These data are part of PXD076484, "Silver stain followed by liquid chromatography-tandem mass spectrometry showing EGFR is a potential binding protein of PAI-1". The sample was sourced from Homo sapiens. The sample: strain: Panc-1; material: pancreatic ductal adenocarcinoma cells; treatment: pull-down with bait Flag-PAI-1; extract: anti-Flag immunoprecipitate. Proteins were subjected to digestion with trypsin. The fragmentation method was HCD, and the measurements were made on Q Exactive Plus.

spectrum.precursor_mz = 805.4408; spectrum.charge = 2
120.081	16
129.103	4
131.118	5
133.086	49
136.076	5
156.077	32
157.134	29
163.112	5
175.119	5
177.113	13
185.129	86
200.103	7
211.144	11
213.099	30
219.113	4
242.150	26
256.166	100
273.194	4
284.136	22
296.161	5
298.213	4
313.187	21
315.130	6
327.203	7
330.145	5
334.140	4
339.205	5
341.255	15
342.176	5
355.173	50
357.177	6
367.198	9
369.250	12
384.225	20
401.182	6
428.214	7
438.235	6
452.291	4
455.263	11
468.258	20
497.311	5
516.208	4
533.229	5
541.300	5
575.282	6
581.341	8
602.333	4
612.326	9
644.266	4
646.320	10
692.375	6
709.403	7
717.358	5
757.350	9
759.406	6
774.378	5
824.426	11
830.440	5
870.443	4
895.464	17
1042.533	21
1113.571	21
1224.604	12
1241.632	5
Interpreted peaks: 156.077 (y1) | 213.099 (y2) | 284.136 (y3) | 355.173 (y4) | 468.258 (y5) | 581.341 (y6) | 709.403 (y7) | 824.426 (y8) | 895.464 (y9) | 1042.533 (y10) | 1113.571 (y11) | 1241.632 (y12) | 185.129 (b2) | 256.166 (b3) | 369.250 (b4) | 497.311 (b5) | 692.375 (y7-NH3) | 1224.604 (y12-NH3) | 157.134 (a2) | 341.255 (a4) | 200.103 (int. QA) | 219.113 (int. AF) | 242.150 (int. LQ) | 298.213 (int. LIA) | 313.187 (int. ALQ) | 315.130 (int. ADQ) | 334.140 (int. FAD) | 357.177 (int. DQL) | 384.225 (int. AALQ) | 428.214 (int. ADQL) | 120.081 (Imm-F)
Possible peptides:
1) IAALQAFADQLIAAGH, probability 99%
Precursor mass error: +2.9 ppm
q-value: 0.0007
Termini: one end was not made by the enzyme
Order taken from the database: I1-A2